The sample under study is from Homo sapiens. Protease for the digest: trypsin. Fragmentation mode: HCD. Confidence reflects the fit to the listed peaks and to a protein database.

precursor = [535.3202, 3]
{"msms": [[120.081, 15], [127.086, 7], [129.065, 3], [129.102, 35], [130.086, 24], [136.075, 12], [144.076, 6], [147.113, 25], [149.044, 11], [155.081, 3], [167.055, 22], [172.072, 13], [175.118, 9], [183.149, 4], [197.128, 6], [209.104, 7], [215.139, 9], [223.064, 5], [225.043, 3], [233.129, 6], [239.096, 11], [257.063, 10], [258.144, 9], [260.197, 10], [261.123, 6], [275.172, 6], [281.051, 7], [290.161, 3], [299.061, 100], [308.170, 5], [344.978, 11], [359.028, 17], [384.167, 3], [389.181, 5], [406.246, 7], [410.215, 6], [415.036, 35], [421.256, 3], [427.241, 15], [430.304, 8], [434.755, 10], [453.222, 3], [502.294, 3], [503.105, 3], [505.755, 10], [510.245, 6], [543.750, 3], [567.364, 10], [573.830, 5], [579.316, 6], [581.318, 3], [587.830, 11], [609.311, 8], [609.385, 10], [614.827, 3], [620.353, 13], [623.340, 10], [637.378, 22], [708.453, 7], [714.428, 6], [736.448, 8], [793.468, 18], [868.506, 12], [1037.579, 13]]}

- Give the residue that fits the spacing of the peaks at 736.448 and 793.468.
  The step is 57.020; glycine (G) has residue mass 57.021 and matches it.

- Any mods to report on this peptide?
  Yes, the peptide carries carbamylation on the N-terminus.

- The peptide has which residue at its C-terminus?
  Lysine (K).

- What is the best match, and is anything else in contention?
  [Carbamyl]-QVRPIVGPFHAVLK
Confidence in the match: very strong, 99%

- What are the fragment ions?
  129.102 [y1-H2O], 147.113 [y1], 130.086 [y1-NH3], 637.378 [b5], 793.468 [b7], 120.081 [immonium F], 427.241 [b3], 1037.579 [b9], 172.072 [b1], 620.353 [b5-NH3], 868.506 [y8], 587.830 [b10(2+)], 623.340 [b11(2+)], 567.364 [y5], 260.197 [y2], 434.755 [y8(2+)], 609.385 [a5], 736.448 [b6], 430.304 [y4], 708.453 [a6], 406.246 [y7(2+)], 410.215 [b3-NH3], 144.076 [a1], 714.428 [y6], 579.316 [b10-NH3(2+)], 308.170 [int HAV], 614.827 [b11-NH3(2+)], 453.222 [int PFHA], 421.256 [int HAVL]

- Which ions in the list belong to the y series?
  y1, y2, y4, y5, y6, y7 and y8.

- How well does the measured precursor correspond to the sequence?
  Compared with the calculated m/z (535.3192), the error amounts to +1.8 ppm.

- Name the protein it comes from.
  Fibulin-1 (FBLN1, P23142), residues 662 to 675.